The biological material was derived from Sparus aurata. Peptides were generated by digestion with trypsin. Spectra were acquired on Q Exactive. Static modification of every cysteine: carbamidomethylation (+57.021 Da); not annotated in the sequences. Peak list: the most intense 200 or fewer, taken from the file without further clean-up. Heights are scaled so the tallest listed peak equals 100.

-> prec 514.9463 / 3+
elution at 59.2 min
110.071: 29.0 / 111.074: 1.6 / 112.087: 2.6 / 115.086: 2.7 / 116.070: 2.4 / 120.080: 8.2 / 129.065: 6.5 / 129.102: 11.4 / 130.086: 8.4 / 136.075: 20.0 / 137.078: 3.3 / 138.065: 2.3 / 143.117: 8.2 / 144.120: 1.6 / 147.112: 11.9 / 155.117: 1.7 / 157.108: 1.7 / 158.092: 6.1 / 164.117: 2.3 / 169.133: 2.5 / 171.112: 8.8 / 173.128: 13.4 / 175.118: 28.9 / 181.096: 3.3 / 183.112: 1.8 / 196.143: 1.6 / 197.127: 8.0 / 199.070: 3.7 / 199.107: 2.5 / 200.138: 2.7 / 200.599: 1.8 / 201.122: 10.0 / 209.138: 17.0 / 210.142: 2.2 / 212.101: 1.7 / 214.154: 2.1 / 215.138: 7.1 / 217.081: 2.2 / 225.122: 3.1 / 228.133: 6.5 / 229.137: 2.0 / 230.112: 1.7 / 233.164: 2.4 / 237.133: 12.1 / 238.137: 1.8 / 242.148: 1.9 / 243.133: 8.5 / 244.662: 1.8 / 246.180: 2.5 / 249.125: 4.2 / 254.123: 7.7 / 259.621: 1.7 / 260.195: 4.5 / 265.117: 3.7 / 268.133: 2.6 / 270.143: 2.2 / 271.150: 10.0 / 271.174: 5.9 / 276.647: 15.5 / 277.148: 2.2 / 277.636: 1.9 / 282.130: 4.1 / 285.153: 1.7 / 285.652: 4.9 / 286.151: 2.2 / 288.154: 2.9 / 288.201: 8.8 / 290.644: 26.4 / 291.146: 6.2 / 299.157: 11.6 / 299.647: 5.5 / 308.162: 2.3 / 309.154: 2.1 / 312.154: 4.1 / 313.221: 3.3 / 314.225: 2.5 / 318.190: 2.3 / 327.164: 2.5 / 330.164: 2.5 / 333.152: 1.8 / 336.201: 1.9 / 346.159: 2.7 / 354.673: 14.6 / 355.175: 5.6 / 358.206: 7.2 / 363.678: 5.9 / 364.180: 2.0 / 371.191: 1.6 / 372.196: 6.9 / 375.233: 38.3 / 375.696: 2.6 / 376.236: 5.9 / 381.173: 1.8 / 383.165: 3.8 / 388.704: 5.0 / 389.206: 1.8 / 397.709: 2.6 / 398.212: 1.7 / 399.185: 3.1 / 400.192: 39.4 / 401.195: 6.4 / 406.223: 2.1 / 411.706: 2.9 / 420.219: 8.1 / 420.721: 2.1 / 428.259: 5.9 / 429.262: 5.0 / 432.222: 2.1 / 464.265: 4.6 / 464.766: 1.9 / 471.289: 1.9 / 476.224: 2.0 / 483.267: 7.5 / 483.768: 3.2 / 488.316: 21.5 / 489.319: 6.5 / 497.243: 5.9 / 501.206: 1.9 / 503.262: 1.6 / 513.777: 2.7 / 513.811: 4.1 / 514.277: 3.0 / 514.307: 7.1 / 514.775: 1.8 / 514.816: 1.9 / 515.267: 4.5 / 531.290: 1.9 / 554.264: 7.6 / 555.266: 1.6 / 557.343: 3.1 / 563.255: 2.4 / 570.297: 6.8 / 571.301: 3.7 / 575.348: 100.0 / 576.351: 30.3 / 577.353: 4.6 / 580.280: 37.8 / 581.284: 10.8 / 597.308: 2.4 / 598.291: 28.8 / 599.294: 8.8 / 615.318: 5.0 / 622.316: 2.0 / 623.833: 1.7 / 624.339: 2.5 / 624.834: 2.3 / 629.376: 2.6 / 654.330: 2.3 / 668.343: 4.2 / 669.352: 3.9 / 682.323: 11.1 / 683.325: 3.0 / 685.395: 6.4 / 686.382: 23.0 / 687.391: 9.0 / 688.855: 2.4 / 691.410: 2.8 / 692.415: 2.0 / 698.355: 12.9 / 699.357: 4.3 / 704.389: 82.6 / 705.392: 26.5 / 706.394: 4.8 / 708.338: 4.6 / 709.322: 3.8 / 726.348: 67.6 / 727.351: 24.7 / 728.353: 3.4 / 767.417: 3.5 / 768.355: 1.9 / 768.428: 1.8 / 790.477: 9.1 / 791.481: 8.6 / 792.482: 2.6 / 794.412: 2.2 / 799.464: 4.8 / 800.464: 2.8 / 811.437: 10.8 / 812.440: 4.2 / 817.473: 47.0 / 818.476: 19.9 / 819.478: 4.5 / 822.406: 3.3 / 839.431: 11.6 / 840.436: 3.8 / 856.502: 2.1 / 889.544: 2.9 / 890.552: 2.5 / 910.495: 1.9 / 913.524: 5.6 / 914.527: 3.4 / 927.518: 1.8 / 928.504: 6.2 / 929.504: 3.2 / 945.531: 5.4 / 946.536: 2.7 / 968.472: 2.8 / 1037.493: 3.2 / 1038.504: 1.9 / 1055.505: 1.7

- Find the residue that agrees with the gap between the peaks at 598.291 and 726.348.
  The difference is 128.057, which corresponds to glutamine (Q), residue mass 128.059.

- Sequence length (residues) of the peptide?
  Residue count: 13.

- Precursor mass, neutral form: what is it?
  1541.817 Da, the result of (m/z minus 1.00728) times 3.

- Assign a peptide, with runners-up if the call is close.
  NREPTQLESLSIR
ID confidence: 99%

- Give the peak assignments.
  m/z 175.118: y1+
m/z 288.201: y2+
m/z 375.233: y3+
m/z 488.316: y4+
m/z 244.662: y4++
m/z 575.348: y5+
m/z 704.389: y6+
m/z 817.473: y7+
m/z 945.531: y8+
m/z 271.150: b2+
m/z 400.192: b3+
m/z 200.599: b3++
m/z 497.243: b4+
m/z 249.125: b4++
m/z 598.291: b5+
m/z 299.647: b5++
m/z 726.348: b6+
m/z 363.678: b6++
m/z 839.431: b7+
m/z 420.219: b7++
m/z 968.472: b8+
m/z 1055.505: b9+
m/z 157.108: y1-H2O+
m/z 158.092: y1-NH3+
m/z 271.174: y2-NH3+
m/z 358.206: y3-NH3+
m/z 471.289: y4-NH3+
m/z 686.382: y6-H2O+
m/z 799.464: y7-H2O+
m/z 927.518: y8-H2O+
m/z 928.504: y8-NH3+
m/z 464.265: y8-H2O++
m/z 254.123: b2-NH3+
m/z 383.165: b3-NH3+
m/z 580.280: b5-H2O+
m/z 290.644: b5-H2O++
m/z 708.338: b6-H2O+
m/z 709.322: b6-NH3+
m/z 354.673: b6-H2O++
m/z 822.406: b7-NH3+
m/z 411.706: b7-NH3++
m/z 476.224: b8-NH3++
m/z 1037.493: b9-H2O+
m/z 372.196: a3+
m/z 570.297: a5+
m/z 698.355: a6+
m/z 811.437: a7+
m/z 171.112: PT-CO internal
m/z 173.128: SL-CO internal
m/z 181.096: PT-H2O internal
m/z 183.112: SL-H2O internal
m/z 199.070: ES-H2O internal
m/z 199.107: PT internal
m/z 201.122: SL internal
m/z 212.101: TQ-H2O internal
m/z 214.154: QL-CO internal
m/z 215.138: LE-CO internal
m/z 217.081: ES internal
m/z 225.122: LE-H2O internal
m/z 230.112: TQ internal
m/z 242.148: QL internal
m/z 243.133: LE internal
m/z 270.143: SLS-H2O internal
m/z 286.151: RE internal
m/z 288.154: SLS internal
m/z 309.154: PTQ-H2O internal
m/z 312.154: LES-H2O internal
m/z 327.164: PTQ internal
m/z 330.164: LES internal
m/z 371.191: QLE internal
m/z 112.087: immonium R-NH3
m/z 291.146: b5-H2O++ iso1
m/z 355.175: b6-H2O++ iso1
m/z 364.180: b6++ iso1
m/z 376.236: y3+ iso1
m/z 401.195: b3+ iso1
m/z 420.721: b7++ iso1
m/z 464.766: y8-H2O++ iso1
m/z 489.319: y4+ iso1
m/z 571.301: a5+ iso1
m/z 576.351: y5+ iso1
m/z 577.353: y5+ iso2
m/z 581.284: b5-H2O+ iso1
m/z 599.294: b5+ iso1
m/z 687.391: y6-H2O+ iso1
m/z 699.357: a6+ iso1
m/z 705.392: y6+ iso1
m/z 706.394: y6+ iso2
m/z 727.351: b6+ iso1
m/z 728.353: b6+ iso2
m/z 800.464: y7-H2O+ iso1
m/z 812.440: a7+ iso1
m/z 818.476: y7+ iso1
m/z 819.478: y7+ iso2
m/z 840.436: b7+ iso1
m/z 929.504: y8-NH3+ iso1
m/z 946.536: y8+ iso1
m/z 1038.504: b9-H2O+ iso1
Probably mixed in: HVVFGQVLK, charge 2, m/z 513.81; its peaks: y1+ 147.112, b2+ 237.133, y2+ 260.195, b3+ 336.201, b4+ 483.267, b6+ 668.343, y6+ 691.410, b7+ 767.417, y7+ 790.477, y8+ 889.544